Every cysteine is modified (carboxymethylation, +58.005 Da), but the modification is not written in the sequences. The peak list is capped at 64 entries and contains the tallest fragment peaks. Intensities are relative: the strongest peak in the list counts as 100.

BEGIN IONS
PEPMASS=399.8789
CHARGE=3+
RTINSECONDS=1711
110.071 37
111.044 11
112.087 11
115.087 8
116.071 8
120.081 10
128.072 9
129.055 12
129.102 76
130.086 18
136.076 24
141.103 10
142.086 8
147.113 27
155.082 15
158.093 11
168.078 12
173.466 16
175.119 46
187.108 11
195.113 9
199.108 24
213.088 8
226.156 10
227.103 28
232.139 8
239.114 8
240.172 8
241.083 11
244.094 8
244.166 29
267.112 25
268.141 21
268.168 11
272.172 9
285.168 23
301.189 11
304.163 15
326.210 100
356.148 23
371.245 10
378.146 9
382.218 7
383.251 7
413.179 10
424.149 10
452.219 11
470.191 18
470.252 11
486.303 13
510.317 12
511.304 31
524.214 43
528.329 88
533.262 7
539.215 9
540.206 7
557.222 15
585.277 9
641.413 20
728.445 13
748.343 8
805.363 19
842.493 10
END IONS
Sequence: PEENSLQRPK [99%]
Precursor error: -0.1 ppm; Intensity explained: 40%; Bonds covered: 7 of 9; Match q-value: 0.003; Taxon: Homo sapiens; Measured neutral mass: 1196.615 Da; Termini: one end was not made by the enzyme
Ion assignments: 112.087 -> immonium R-NH3, 129.102 -> y1-H2O+, 130.086 -> y1-NH3+, 147.113 -> y1+, 199.108 -> a2+, 226.156 -> y2-H2O+, 227.103 -> b2+, 244.166 -> y2+, 356.148 -> b3+, 470.191 -> b4+, 510.317 -> y4-H2O+, 511.304 -> y4-NH3+, 528.329 -> y4+, 539.215 -> b5-H2O+, 557.222 -> b5+, 641.413 -> y5+, 728.445 -> y6+, 842.493 -> y7+

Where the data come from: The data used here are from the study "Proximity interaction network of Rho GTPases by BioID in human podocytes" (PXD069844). The origin of the sample is Homo sapiens. For digestion, trypsin was used. The mass spectrometer was Orbitrap Fusion.